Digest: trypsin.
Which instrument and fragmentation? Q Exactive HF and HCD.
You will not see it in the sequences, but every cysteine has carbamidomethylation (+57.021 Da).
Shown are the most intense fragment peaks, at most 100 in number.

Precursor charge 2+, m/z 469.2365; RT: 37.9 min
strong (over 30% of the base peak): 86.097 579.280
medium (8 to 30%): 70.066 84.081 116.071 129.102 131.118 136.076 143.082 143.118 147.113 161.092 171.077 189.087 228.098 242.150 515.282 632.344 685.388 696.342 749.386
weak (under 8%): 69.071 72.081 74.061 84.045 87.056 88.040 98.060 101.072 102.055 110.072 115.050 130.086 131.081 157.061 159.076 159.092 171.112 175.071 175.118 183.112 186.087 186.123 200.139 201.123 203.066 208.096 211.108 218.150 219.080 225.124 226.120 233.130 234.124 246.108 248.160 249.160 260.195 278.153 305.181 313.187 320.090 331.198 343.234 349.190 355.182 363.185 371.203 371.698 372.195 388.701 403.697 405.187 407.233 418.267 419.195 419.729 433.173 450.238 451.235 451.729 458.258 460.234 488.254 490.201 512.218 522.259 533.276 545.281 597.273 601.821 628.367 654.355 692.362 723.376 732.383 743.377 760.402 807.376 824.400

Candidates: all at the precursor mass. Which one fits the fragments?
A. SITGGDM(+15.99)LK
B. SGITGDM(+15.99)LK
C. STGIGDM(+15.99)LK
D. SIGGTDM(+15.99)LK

Option C: STGIGDM(+15.99)LK. b and y ions that find a matching peak: 6 for A, 5 for B, 9 for C and 5 for D.

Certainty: 99%
Interpreted peaks: [(147.113, "y1"), (260.195, "y2"), (407.233, "y3"), (522.259, "y4"), (579.280, "y5"), (692.362, "y6"), (749.386, "y7"), (189.087, "b2"), (246.108, "b3"), (129.102, "y1-H2O"), (130.086, "y1-NH3"), (343.234, "y3-CH4SO"), (458.258, "y4-CH4SO"), (515.282, "y5-CH4SO"), (628.367, "y6-CH4SO"), (685.388, "y7-CH4SO"), (171.077, "b2-H2O"), (228.098, "b3-H2O"), (161.092, "a2"), (460.234, "p-H2O++"), (320.090, "internal GDM(+15.99)"), (433.173, "internal IGDM(+15.99)"), (74.061, "imm. T"), (84.081, "imm. K-NH3"), (86.097, "imm. L/I"), (88.040, "imm. D")]
Further peaks fit a co-eluting peptide: IQVM(+15.99)TAMK (2+, m/z 469.25): b2 242.150, y2 278.153, y3 349.190, y4 450.238, b4 488.254, y5 597.273, y6 696.342, y7 824.400